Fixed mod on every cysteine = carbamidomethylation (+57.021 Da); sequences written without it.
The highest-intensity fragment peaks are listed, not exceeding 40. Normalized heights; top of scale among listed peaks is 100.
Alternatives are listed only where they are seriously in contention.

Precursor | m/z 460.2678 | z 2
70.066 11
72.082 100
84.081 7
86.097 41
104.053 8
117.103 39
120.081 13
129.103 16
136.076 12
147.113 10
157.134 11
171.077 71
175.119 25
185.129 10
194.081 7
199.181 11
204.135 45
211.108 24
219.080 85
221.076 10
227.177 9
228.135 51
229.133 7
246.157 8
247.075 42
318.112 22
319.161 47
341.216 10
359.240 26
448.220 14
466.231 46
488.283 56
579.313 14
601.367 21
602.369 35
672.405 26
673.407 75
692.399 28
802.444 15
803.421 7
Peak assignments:
147.113	y1
204.135	y2
319.161	y3
466.231	y4
579.313	y5
692.399	y6
228.135	b2
341.216	b3
601.367	b5
129.103	y1-18
448.220	y4-18
211.108	b2-17
199.181	int. LI-28
227.177	int. LI
72.082	imm(V)
84.081	imm(K-17)
86.097	imm(L/I)
120.081	imm(F)
Rank 1: VQLIFN[Deamidated]GK
Confidence: high, 99%
Alternative assignments: none in contention
Modified residues: deamidation on N6 | Molecular formula: C43H70N10O12 | Calculated monoisotopic mass: 918.5175 Da | Bonds covered: 6 of 7 | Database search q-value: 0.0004 | Measured neutral mass: 918.521 Da

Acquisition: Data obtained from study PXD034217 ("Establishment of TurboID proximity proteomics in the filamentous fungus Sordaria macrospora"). The biological source of the sample is Sordaria macrospora. Recorded for this sample: material: mycelium; medium: Sordaria Westergaard's medium with 50 nM biotin and 40 mg/L arginine; time: 4 days growth; treatment: biotin boost 10 µM, 30 min; extract: biotin affinity purification (Strep-Tactin). Peptides were generated by digestion with trypsin. Note that the instrument was Q Exactive HF. Note that fragments of known charge are reported as if singly charged.